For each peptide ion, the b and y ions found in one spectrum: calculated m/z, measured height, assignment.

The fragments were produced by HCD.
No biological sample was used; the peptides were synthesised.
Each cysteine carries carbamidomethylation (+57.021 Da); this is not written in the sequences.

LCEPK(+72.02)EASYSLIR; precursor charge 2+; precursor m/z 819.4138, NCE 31
1) peak 175.119 I=30 "y1"
2) peak 288.203 I=10 "y2"
3) peak 488.319 I=11 "y4"
4) peak 500.217 I=3 "b4"
5) peak 569.809 I=2 "y9 2+"
6) peak 618.335 I=69 "y10 2+"
7) peak 651.382 I=13 "y5"
8) peak 700.333 I=10 "b5"
9) peak 738.414 I=13 "y6"
10) peak 809.452 I=40 "y7"
11) peak 938.494 I=26 "y8"
12) peak 1138.610 I=6 "y9"
13) peak 1235.663 I=100 "y10"
14) peak 1364.706 I=23 "y11"
15) peak 1463.709 I=3 "b12"

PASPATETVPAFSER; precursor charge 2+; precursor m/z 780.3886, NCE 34
1) peak 169.097 I=44 "b2"
2) peak 175.119 I=16 "y1"
3) peak 256.129 I=44 "b3"
4) peak 304.162 I=2 "y2"
5) peak 353.182 I=3 "b4"
6) peak 391.194 I=3 "y3"
7) peak 424.219 I=4 "b5"
8) peak 525.267 I=1 "b6"
9) peak 538.262 I=2 "y4"
10) peak 609.299 I=3 "y5"
11) peak 652.828 I=9 "y12 2+"
12) peak 654.309 I=2 "b7"
13) peak 696.344 I=3 "y13 2+"
14) peak 706.352 I=100 "y6"
15) peak 755.357 I=2 "b8"
16) peak 805.420 I=20 "y7"
17) peak 854.425 I=1 "b9"
18) peak 906.468 I=41 "y8"
19) peak 1035.510 I=33 "y9"
20) peak 1136.558 I=48 "y10"
21) peak 1207.595 I=26 "y11"
22) peak 1304.648 I=63 "y12"
23) peak 1391.680 I=16 "y13"
24) peak 1462.717 I=8 "y14"

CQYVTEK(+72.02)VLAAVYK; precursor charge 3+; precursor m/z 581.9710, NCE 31
1) peak 147.113 I=14 "y1"
2) peak 289.096 I=1 "b2"
3) peak 310.176 I=52 "y2"
4) peak 332.705 I=3 "y6 2+"
5) peak 382.239 I=4 "y7 2+"
6) peak 409.245 I=18 "y3"
7) peak 480.282 I=30 "y4"
8) peak 482.297 I=7 "y8 2+"
9) peak 546.819 I=1 "y9 2+"
10) peak 551.319 I=51 "y5"
11) peak 597.342 I=1 "y10 2+"
12) peak 664.403 I=100 "y6"
13) peak 717.869 I=2 "b12 2+"
14) peak 763.471 I=57 "y7"
15) peak 963.587 I=10 "y8"
16) peak 1092.630 I=1 "y9"
17) peak 1193.678 I=1 "y10"

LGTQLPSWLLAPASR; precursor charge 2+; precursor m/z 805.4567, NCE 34
1) peak 171.113 I=8 "b2"
2) peak 175.119 I=100 "y1"
3) peak 272.160 I=6 "b3"
4) peak 400.219 I=6 "b4"
5) peak 430.241 I=6 "y4"
6) peak 501.278 I=8 "y5"
7) peak 614.362 I=5 "y6"
8) peak 720.404 I=10 "y13 2+"
9) peak 727.446 I=4 "y7"
10) peak 748.915 I=7 "y14 2+"
11) peak 1097.610 I=35 "y10"

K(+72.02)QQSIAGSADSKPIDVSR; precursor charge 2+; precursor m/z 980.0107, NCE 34
1) peak 175.119 I=14 "y1"
2) peak 262.151 I=16 "y2"
3) peak 329.182 I=84 "b2"
4) peak 361.219 I=58 "y3"
5) peak 457.241 I=37 "b3"
6) peak 476.246 I=12 "y4"
7) peak 544.273 I=17 "b4"
8) peak 616.318 I=2 "y12 2+"
9) peak 651.836 I=3 "y13 2+"
10) peak 657.357 I=2 "b5"
11) peak 686.383 I=78 "y6"
12) peak 708.378 I=3 "y14 2+"
13) peak 728.394 I=5 "b6"
14) peak 751.894 I=3 "y15 2+"
15) peak 814.478 I=10 "y7"
16) peak 815.923 I=3 "y16 2+"
17) peak 901.510 I=60 "y8"
18) peak 1016.537 I=15 "y9"
19) peak 1087.574 I=19 "y10"
20) peak 1174.606 I=18 "y11"
21) peak 1231.628 I=71 "y12"
22) peak 1302.665 I=100 "y13"
23) peak 1415.749 I=25 "y14"
24) peak 1502.781 I=29 "y15"
25) peak 1598.802 I=4 "b15"
26) peak 1630.839 I=15 "y16"

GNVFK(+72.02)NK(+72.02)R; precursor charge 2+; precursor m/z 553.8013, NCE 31
1) peak 172.072 I=91 "b2"
2) peak 175.119 I=18 "y1"
3) peak 271.140 I=30 "b3"
4) peak 345.201 I=6 "y4 2+"
5) peak 375.235 I=8 "y2"
6) peak 418.208 I=2 "b4"
7) peak 418.735 I=20 "y5 2+"
8) peak 468.269 I=8 "y6 2+"
9) peak 489.278 I=48 "y3"
10) peak 618.325 I=1 "b5"
11) peak 689.394 I=76 "y4"
12) peak 836.462 I=100 "y5"
13) peak 935.531 I=17 "y6"
14) peak 1049.574 I=1 "y7"

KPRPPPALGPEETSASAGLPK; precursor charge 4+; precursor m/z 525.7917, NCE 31
1) peak 147.113 I=37 "y1"
2) peak 179.128 I=1 "y3 2+"
3) peak 226.155 I=18 "b2"
4) peak 244.166 I=100 "y2"
5) peak 286.674 I=4 "y6 2+"
6) peak 288.684 I=8 "b5 2+"
7) peak 322.192 I=4 "y7 2+"
8) peak 337.211 I=14 "b6 2+"
9) peak 357.250 I=9 "y3"
10) peak 372.729 I=1 "b7 2+"
11) peak 380.889 I=10 "b11 3+"
12) peak 382.256 I=5 "b3"
13) peak 414.271 I=41 "y4"
14) peak 429.271 I=14 "b8 2+"
15) peak 457.586 I=5 "b13 3+"
16) peak 457.782 I=93 "b9 2+"
17) peak 479.309 I=8 "b4"
18) peak 485.308 I=31 "y5"
19) peak 506.309 I=22 "b10 2+"
20) peak 539.286 I=1 "b16 3+"
21) peak 570.830 I=88 "b11 2+"
22) peak 572.340 I=83 "y6"
23) peak 576.362 I=2 "b5"
24) peak 581.972 I=3 "b18 3+"
25) peak 619.667 I=1 "b19 3+"
26) peak 635.351 I=88 "b12 2+"
27) peak 643.377 I=67 "y7"
28) peak 678.854 I=1 "y14 2+"
29) peak 685.875 I=28 "b13 2+"
30) peak 714.372 I=3 "y15 2+"
31) peak 729.391 I=31 "b14 2+"
32) peak 730.409 I=66 "y8"
33) peak 744.452 I=19 "b7"
34) peak 764.910 I=2 "b15 2+"
35) peak 831.457 I=15 "y9"
36) peak 857.536 I=19 "b8"
37) peak 872.455 I=14 "b18 2+"
38) peak 914.557 I=9 "b9"
39) peak 928.997 I=1 "b19 2+"
40) peak 960.500 I=5 "y10"
41) peak 1089.542 I=1 "y11"

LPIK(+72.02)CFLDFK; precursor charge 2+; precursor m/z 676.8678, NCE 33
1) peak 147.113 I=38 "y1"
2) peak 211.144 I=67 "b2"
3) peak 294.181 I=100 "y2"
4) peak 324.228 I=6 "b3"
5) peak 409.208 I=25 "y3"
6) peak 522.292 I=11 "y4"
7) peak 524.344 I=15 "b4"
8) peak 571.799 I=2 "y8 2+"
9) peak 669.361 I=13 "y5"
10) peak 684.375 I=2 "b5"

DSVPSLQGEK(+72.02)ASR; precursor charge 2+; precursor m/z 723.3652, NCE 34
1) peak 175.119 I=27 "y1"
2) peak 203.066 I=12 "b2"
3) peak 262.151 I=5 "y2"
4) peak 302.135 I=1 "b3"
5) peak 333.188 I=6 "y3"
6) peak 424.217 I=2 "y7 2+"
7) peak 480.759 I=2 "y8 2+"
8) peak 524.275 I=1 "y9 2+"
9) peak 533.304 I=12 "y4"
10) peak 572.801 I=57 "y10 2+"
11) peak 622.336 I=2 "y11 2+"
12) peak 662.347 I=6 "y5"
13) peak 719.368 I=51 "y6"
14) peak 847.427 I=42 "y7"
15) peak 960.511 I=24 "y8"
16) peak 1047.543 I=36 "y9"
17) peak 1144.596 I=100 "y10"

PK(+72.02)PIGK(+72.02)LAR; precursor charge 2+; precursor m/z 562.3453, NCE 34
1) peak 175.119 I=9 "y1"
2) peak 246.156 I=1 "y2"
3) peak 298.176 I=24 "b2"
4) peak 359.240 I=1 "y3"
5) peak 395.229 I=1 "b3"
6) peak 413.761 I=4 "y7 2+"
7) peak 513.819 I=4 "y8 2+"
8) peak 616.378 I=8 "y5"
9) peak 729.462 I=4 "y6"
10) peak 826.515 I=100 "y7"
11) peak 1026.631 I=5 "y8"

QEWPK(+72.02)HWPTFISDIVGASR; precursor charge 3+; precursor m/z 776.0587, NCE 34
1) peak 175.119 I=51 "y1"
2) peak 258.108 I=43 "b2"
3) peak 333.188 I=8 "y3"
4) peak 390.210 I=39 "y4"
5) peak 489.278 I=44 "y5"
6) peak 602.362 I=46 "y6"
7) peak 717.389 I=37 "y7"
8) peak 793.410 I=8 "y14 2+"
9) peak 804.421 I=100 "y8"
10) peak 917.505 I=42 "y9"
11) peak 1064.573 I=28 "y10"
12) peak 1165.621 I=16 "y11"
13) peak 1262.674 I=71 "y12"
14) peak 1448.753 I=18 "y13"

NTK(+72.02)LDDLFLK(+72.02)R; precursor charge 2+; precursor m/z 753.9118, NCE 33
1) peak 175.119 I=28 "y1"
2) peak 216.098 I=9 "b2"
3) peak 375.235 I=20 "y2"
4) peak 416.214 I=40 "b3"
5) peak 488.319 I=21 "y3"
6) peak 529.298 I=3 "b4"
7) peak 635.388 I=28 "y4"
8) peak 646.366 I=2 "y9 2+"
9) peak 748.472 I=41 "y5"
10) peak 863.499 I=36 "y6"
11) peak 978.525 I=94 "y7"
12) peak 1091.609 I=100 "y8"
13) peak 1291.726 I=34 "y9"
14) peak 1392.773 I=1 "y10"

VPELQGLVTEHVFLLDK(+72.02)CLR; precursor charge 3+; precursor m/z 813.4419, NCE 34
1) peak 175.119 I=92 "y1"
2) peak 197.128 I=70 "b2"
3) peak 288.203 I=31 "y2"
4) peak 326.171 I=85 "b3"
5) peak 439.255 I=20 "b4"
6) peak 567.314 I=21 "b5"
7) peak 602.322 I=100 "b11 2+"
8) peak 651.856 I=24 "b12 2+"
9) peak 725.390 I=14 "b13 2+"
10) peak 737.419 I=45 "b7"
11) peak 836.488 I=14 "b8"
12) peak 907.995 I=18 "y14 2+"
13) peak 1066.578 I=31 "b10"
14) peak 1203.637 I=15 "b11"

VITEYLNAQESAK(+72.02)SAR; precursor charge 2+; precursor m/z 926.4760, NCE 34
1) peak 175.119 I=15 "y1"
2) peak 213.160 I=25 "b2"
3) peak 246.156 I=5 "y2"
4) peak 314.207 I=11 "b3"
5) peak 333.188 I=18 "y3"
6) peak 443.250 I=11 "b4"
7) peak 533.304 I=9 "y4"
8) peak 604.341 I=9 "y5"
9) peak 606.313 I=8 "b5"
10) peak 691.373 I=31 "y6"
11) peak 719.397 I=4 "b6"
12) peak 820.416 I=31 "y7"
13) peak 904.477 I=3 "b8"
14) peak 948.474 I=50 "y8"
15) peak 1019.512 I=51 "y9"
16) peak 1133.555 I=100 "y10"
17) peak 1246.639 I=63 "y11"
18) peak 1409.702 I=39 "y12"
19) peak 1538.745 I=11 "y13"
20) peak 1639.792 I=22 "y14"